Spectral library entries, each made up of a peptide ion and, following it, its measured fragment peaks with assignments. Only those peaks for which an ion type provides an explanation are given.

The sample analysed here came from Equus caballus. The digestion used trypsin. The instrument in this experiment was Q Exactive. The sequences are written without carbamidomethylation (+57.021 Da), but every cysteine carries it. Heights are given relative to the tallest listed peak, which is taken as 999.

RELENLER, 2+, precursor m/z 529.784
157.11	70	y1-H2O
158.09	190	y1-NH3
175.12	999	y1
269.12	144	b2-NH3
286.15	69	b2
287.13	128	y2-NH3
399.24	51	b3
511.25	60	b4-NH3
514.27	42	y4-NH3
521.27	74	precursor-NH3²⁺
625.29	79	b5-NH3
642.32	245	b5
660.33	63	y5
727.41	128	a6
738.38	49	b6-NH3
755.41	225	b6
773.41	144	y6
856.46	113	a7
884.45	212	b7
902.46	159	y7
Reliability: 0.99

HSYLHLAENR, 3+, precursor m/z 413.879
136.08	999	imm Y
158.09	273	y1-NH3
175.12	952	y1
225.10	297	b2
251.15	208	int. LH
272.14	199	y2-NH3
289.16	371	y2
388.16	336	b3
418.20	156	y3
473.25	175	a4
489.24	529	y4
501.25	424	b4
602.33	455	y5
Reliability: 0.99